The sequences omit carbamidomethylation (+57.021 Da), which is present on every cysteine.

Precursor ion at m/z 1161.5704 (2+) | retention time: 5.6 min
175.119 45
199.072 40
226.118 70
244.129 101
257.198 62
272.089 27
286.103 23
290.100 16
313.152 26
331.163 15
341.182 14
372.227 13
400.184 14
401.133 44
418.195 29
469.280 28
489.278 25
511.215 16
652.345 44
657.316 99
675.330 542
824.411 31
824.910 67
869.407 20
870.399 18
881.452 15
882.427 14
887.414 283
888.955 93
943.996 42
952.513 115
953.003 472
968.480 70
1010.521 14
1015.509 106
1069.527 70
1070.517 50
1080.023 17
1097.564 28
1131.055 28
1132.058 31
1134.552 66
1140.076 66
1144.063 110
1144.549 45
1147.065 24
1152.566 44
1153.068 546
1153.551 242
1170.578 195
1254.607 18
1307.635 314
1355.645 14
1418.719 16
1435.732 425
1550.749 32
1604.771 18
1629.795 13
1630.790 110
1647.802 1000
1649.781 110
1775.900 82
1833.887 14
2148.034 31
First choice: [Acetyl]-SSSDKKPDKHTTSTQYSNLR (confident, 99%)
Modifications: acetylation on the N-terminus
Theoretical neutral mass: 2321.1248 Da
Cleavages seen: 13 of 19
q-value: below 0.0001
Taxon: Sordaria macrospora
Precursor neutral mass: 2321.126 Da
Fragment ions: 175.119 y1; 199.072 b2-H2O; 244.129 internal DK; 257.198 internal KK; 272.089 internal SSD-H2O; 286.103 b3-H2O; 290.100 internal SSD; 313.152 internal SDK-H2O; 331.163 internal SDK; 341.182 internal KPD; 372.227 internal DKK; 401.133 b4-H2O; 418.195 internal SSDK; 469.280 internal DKKP; 489.278 y4; 652.345 y5; 657.316 b6-H2O; 675.330 b6; 824.411 y14^2; 869.407 b8-H2O; 881.452 y7; 887.414 b8; 943.996 y16-NH3^2; 952.513 y16^2; 968.480 y8; 1015.509 b9; 1069.527 y9; 1134.552 b10-H2O; 1152.566 b10; 1153.068 parent-NH3^2; 1153.551 y10-NH3; 1170.578 y10; 1307.635 y11; 1418.719 y12-NH3; 1435.732 y12; 1550.749 y13; 1629.795 y14-H2O; 1630.790 y14-NH3; 1647.802 y14; 1775.900 y15; 1833.887 b16; 2148.034 b19

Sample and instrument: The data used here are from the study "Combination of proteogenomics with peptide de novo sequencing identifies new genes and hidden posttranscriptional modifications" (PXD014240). The sample was prepared from Sordaria macrospora. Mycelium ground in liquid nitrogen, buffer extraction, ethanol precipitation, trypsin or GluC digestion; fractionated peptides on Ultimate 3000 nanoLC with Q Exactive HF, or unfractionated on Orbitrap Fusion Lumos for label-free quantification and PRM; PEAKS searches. Digest: trypsin.